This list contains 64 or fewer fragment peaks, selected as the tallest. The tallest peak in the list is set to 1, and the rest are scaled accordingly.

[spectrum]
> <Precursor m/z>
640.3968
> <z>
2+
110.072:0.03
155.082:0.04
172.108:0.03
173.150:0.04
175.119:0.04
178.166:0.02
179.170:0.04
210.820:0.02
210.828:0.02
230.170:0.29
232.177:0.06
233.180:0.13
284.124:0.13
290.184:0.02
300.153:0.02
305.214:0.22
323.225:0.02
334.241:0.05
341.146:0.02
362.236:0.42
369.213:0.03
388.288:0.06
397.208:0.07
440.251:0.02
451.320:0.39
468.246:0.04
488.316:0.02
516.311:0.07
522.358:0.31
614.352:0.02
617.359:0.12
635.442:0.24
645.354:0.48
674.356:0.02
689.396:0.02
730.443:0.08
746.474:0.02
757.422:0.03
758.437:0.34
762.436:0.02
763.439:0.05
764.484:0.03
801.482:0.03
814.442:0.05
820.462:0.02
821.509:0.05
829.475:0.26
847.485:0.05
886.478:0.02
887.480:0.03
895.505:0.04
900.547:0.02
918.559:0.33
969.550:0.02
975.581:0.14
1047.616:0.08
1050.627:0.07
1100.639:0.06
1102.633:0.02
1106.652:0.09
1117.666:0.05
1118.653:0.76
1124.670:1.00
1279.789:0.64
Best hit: (tmtpro)-GPGELAK(tmtpro) - 0.99
Theoretical neutral mass: 1278.7793 Da; Mass error: -0.2 ppm; Intensity explained: 55%; Backbone bonds with an ion: 6 of 6; Measured neutral mass: 1278.779 Da; Residues whose order the peaks leave open: none
Peak labels: PGE internal 284.124, whole tag 305.214, a1 334.241, b1 362.236, PGEL internal 397.208, y1 451.320, PGELA internal 468.246, a3 488.316, b3 516.311, y2 522.358, a4 617.359, y3 635.442, b4 645.354, a5 730.443, y4-H2O 746.474, b5 758.437, y4 764.484, a6 801.482, y5 821.509, b6 829.475, y6-H2O 900.547, y6 918.559, precursor 1279.789

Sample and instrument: The sample material stems from Homo sapiens. Proteolysis was carried out with trypsin. Acquired on Q Exactive HF-X. These are deconvoluted peaks, so an ion of higher charge, the precursor included, can appear at its 1+ m/z.